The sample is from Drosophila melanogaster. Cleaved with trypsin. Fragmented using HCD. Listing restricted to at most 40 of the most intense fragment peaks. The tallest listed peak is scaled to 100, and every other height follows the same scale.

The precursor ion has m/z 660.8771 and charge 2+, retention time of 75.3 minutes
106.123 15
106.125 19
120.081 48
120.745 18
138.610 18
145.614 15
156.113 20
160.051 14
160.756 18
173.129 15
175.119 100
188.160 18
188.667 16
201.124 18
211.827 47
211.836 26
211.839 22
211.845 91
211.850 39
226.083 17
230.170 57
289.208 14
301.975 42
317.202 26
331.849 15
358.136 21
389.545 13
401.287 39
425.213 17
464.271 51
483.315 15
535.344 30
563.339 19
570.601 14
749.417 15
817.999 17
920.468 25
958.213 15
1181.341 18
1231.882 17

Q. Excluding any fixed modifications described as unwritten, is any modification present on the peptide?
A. Yes, it carries a TMT 6/10/11-plex tag on the N-terminus.

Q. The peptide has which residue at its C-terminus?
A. Arginine (R).

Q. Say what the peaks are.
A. y1+ (175.119), y3+ (401.287), b1+ (317.202), b2+ (464.271), b3+ (563.339), b6+ (920.468), a1+ (289.208), a3+ (535.344), int QND (358.136), Imm-F (120.081), whole tag (230.170)

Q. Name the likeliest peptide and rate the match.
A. (+229.16)-SFVQNDILR
Conf.: 0.95

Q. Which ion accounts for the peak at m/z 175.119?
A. m/z: 175.119 | Ion: y1+ | Description: the last residue (R), charge 1+